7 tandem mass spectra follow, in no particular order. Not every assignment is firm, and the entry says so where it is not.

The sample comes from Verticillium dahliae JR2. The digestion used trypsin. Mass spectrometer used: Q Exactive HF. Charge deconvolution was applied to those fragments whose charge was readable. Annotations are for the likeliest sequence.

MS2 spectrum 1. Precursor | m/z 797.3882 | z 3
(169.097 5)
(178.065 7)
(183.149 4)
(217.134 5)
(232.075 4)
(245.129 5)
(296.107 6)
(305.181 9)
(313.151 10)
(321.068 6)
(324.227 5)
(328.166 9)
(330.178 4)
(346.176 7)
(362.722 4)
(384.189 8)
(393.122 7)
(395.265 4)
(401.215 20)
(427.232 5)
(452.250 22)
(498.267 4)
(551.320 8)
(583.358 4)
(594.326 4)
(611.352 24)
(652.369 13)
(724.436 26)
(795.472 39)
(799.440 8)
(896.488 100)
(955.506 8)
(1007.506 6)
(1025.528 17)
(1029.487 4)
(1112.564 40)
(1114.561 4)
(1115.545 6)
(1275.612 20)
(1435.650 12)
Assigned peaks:
305.181,y3
452.250,y4
551.320,y5
652.369,y6
799.440,y7
896.488,y8
1025.528,y9
1112.564,y10
1435.650,y12
330.178,b3
401.215,b4
498.267,b5
611.352,b6
724.436,b7
362.722,b7(2+)
795.472,b8
955.506,b9
313.151,b3-NH3
384.189,b4-NH3
594.326,b6-NH3
583.358,a6
169.097,internal AP
217.134,internal PF-CO
232.075,internal AC[Carbamidomethyl]
245.129,internal PF
321.068,internal C[Carbamidomethyl]C[Carbamidomethyl]
324.227,internal PIL
328.166,internal PFT-H2O
346.176,internal PFT
395.265,internal APIL
ID: [Carbamidomethyl]-SGKAPILAC[Carbamidomethyl]C[Carbamidomethyl]YSEPFTVFSAK 70%

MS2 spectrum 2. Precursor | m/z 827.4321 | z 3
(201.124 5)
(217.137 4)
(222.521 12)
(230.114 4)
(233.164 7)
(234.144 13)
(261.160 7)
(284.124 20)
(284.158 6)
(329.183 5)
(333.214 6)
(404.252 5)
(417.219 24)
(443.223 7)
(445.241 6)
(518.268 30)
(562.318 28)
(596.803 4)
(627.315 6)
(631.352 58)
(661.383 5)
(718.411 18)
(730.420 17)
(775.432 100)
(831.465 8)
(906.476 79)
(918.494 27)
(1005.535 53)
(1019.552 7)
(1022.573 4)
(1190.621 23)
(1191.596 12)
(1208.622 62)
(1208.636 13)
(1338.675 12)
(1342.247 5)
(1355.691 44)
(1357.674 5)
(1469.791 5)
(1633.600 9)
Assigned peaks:
417.219,y4
518.268,y5
631.352,y6
730.420,y7
831.465,y8
918.494,y9
261.160,b2
562.318,b5
661.383,b6
1005.535,b9
445.241,b4-H2O
1357.674,b13-H2O
233.164,a2
284.124,internal PAD
ID: FLTTVVALC[Carbamidomethyl]SPADVSSTVLTGNAR selected as M+1 90%
Monoisotopic mass: 2478.2788 Da | Intensity explained: 38% | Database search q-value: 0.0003 | Order not shown by the fragments: F1-L2, T3-V5, A7-C9, S10-S15, G21-R24

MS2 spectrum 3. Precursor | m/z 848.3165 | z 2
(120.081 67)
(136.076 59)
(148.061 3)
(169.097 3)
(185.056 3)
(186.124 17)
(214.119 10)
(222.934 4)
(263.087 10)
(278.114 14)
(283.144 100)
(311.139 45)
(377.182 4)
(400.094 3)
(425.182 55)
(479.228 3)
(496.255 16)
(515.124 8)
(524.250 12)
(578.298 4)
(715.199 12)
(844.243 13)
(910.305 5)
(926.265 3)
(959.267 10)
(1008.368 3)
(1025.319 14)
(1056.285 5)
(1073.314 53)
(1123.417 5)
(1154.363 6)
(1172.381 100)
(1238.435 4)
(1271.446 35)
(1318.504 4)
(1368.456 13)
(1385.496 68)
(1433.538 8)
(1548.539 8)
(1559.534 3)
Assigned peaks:
148.061,y1
263.087,y2
400.094,y3
515.124,y4
715.199,y6
844.243,y7
959.267,y8
1073.314,y9
1172.381,y10
1271.446,y11
1385.496,y12
1548.539,y13
311.139,b2
425.182,b3
524.250,b4
1433.538,b12
1056.285,y9-NH3
1154.363,y10-H2O
1368.456,y12-NH3
283.144,a2
496.255,a4
186.124,internal NV-CO
214.119,internal NV
278.114,internal YN
377.182,internal YNV
120.081,imm F
136.076,imm Y
ID: FYNVVNDEAEDDDE and a sodium ion in place of a proton (+21.982 Da), position not fixed by the fragments 90%
Protein: 60S ribosomal protein L22 (BJF96_g2677, A0A2J8CB22)

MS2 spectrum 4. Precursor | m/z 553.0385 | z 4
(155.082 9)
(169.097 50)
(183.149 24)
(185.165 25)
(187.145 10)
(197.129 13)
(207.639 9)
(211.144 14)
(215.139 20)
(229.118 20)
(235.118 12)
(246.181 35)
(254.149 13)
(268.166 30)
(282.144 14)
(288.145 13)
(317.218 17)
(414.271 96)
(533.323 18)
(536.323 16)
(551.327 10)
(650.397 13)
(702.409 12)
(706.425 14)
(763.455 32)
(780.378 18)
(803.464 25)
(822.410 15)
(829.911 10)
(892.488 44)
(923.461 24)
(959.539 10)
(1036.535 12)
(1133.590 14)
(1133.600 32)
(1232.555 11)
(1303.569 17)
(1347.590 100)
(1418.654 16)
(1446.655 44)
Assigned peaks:
246.181,y2
317.218,y3
414.271,y4
207.639,y4(2+)
551.327,y5
650.397,y6
215.139,b2
1232.555,b11
1347.590,b12
1446.655,b13
197.129,b2-H2O
187.145,a2
1418.654,a13
155.082,internal PG
169.097,internal PA
183.149,internal PI-CO
211.144,internal PI
235.118,internal HP
254.149,internal VPG
268.166,internal PAV
ID: ITTPINWVPGDDVIVHPAVK with a calcium ion in place of two protons (+37.947 Da) (unlocalised) 40%

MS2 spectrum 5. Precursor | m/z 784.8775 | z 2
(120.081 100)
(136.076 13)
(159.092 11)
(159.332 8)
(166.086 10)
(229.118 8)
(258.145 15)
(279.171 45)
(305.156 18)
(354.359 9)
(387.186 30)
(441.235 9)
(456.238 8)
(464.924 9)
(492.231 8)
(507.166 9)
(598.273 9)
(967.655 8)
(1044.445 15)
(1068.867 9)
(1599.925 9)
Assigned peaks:
166.086,y1
279.171,y2
258.145,b3
387.186,b4
1044.445,b10
229.118,internal VE
120.081,imm F
ID: SAVEVAQDDEFVLF 90%
Monoisotopic mass: 1567.7406 Da | Mass error: -0.1 ppm | Intensity explained: 62% | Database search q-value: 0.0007 | Order not shown by the fragments: S1-V3, V5-E10, F11-V12

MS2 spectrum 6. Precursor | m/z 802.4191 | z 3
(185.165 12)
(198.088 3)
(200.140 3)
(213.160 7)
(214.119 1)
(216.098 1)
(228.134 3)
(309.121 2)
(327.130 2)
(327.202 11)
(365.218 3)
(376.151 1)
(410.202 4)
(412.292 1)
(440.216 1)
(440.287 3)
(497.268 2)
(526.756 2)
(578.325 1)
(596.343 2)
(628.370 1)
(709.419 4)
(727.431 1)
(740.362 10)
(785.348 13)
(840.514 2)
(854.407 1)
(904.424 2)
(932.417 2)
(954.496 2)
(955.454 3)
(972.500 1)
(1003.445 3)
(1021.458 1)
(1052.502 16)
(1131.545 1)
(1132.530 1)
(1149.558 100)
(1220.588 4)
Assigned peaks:
365.218,y3
740.362,y6
854.407,y7
955.454,y8
1052.502,y9
526.756,y9(2+)
1149.558,y10
1220.588,y11
213.160,b2
327.202,b3
440.287,b4
727.431,b7
840.514,b8
200.140,y2-H2O
1131.545,y10-H2O
1132.530,y10-NH3
596.343,b6-H2O
709.419,b7-H2O
185.165,a2
412.292,a4
198.088,internal NT-H2O
214.119,internal VN
216.098,internal NT
228.134,internal NI
376.151,internal PYD
410.202,internal PPTN
ID: IVNISSLLENTAPPTNPYDFAK selected as M+1 98%
Monoisotopic mass: 2403.2322 Da | Intensity explained: 85% | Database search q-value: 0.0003 | Protein: Retinol dehydrogenase (BJF96_g1969, A0A2J8E4P6) | Order not shown by the fragments: I1-V2, S5-L7, E9-T11, P17-D19, F20-K22

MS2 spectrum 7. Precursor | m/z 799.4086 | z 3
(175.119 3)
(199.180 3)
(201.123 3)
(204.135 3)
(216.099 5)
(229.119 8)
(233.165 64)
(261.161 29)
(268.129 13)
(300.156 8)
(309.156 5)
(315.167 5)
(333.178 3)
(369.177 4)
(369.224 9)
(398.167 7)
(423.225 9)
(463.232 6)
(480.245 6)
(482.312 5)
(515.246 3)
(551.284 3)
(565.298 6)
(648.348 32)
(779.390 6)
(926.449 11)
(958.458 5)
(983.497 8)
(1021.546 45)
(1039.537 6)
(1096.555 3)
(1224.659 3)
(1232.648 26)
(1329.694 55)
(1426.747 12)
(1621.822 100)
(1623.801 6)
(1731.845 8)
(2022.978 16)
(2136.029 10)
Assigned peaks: none made
ID: no reliable match